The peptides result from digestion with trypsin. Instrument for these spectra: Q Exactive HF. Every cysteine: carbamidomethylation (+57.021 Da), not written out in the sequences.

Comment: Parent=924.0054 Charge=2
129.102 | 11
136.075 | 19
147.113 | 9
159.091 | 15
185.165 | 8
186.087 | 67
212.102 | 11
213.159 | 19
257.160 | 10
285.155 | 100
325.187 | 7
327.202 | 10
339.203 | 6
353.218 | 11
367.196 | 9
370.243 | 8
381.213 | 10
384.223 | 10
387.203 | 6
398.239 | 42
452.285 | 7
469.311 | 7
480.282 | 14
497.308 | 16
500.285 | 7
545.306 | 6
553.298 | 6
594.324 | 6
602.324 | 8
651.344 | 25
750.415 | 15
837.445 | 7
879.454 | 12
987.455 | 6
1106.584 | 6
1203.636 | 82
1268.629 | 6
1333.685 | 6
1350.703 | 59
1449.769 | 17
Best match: ANVLVFPNLEVGNIGYK (0.99)
Mods: none
Mass error: -1.4 ppm
Bond coverage: 13 of 16
Residues the ladder does not order: A1-N2, N8-L9, G15-Y16
Peak annotations: 129.10 (y1-H2O+); 136.08 (immonium Y); 147.11 (y1+); 185.17 (int VL-CO); 186.09 (b2+); 212.10 (int PN); 213.16 (int VL); 257.16 (a3+); 285.16 (b3+); 325.19 (int PNL); 327.20 (int NVL); 367.20 (y3+); 370.24 (a4+); 381.21 (b4-NH3+); 384.22 (int VGNI); 398.24 (b4+); 469.31 (a5+); 480.28 (y4+); 497.31 (b5+); 553.30 (int PNLEV); 594.32 (y5+); 602.32 (y11++); 651.34 (y6+); 750.42 (y7+); 879.45 (y8+); 1106.58 (y10+); 1203.64 (y11+); 1333.69 (y12-NH3+); 1350.70 (y12+); 1449.77 (y13+)